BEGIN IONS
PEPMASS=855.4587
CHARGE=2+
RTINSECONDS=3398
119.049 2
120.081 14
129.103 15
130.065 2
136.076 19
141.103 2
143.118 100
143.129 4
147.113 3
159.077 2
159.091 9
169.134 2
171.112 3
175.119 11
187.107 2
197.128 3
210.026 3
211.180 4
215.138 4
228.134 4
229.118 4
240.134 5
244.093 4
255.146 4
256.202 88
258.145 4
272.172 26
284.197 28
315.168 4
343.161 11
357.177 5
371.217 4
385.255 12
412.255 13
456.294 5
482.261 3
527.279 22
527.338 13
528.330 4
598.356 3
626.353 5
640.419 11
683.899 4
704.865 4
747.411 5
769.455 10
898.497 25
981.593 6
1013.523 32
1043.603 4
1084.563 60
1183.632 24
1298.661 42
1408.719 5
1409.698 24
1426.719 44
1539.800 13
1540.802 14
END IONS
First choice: [Carbamidomethyl]-ILQDVADEEIAALPR
Estimated confidence: 75%
Neutral mass: 1708.903 Da
What each peak is: 175.12 y1, 272.17 y2, 385.26 y3, 456.29 y4, 640.42 y6, 769.46 y7, 898.50 y8, 1013.52 y9, 1084.56 y10, 1183.63 y11, 1298.66 y12, 1426.72 y13, 1539.80 y14, 171.11 b1, 284.20 b2, 412.26 b3, 527.28 b4, 626.35 b5, 255.15 y2-NH3, 1408.72 y13-H2O, 1409.70 y13-NH3, 704.87 y13-H2O²⁺, 143.12 a1, 256.20 a2, 598.36 a5, 244.09 int(QD), 343.16 int(QDV), 357.18 int(LQD), 1540.80 y14 iso1

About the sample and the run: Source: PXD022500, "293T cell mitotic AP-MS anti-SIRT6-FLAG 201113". organism=Homo sapiens. Conditions of this sample: strain: HEK293T; material: cells; treatment: paclitaxel (mitotic arrest); time: mitosis; medium: DMEM with 10% fetal bovine serum; extract: anti-FLAG immunoprecipitation, in-gel digest. Digestion was done with trypsin. The peptide ions were fragmented by HCD; the mass spectrometer was Q Exactive HF.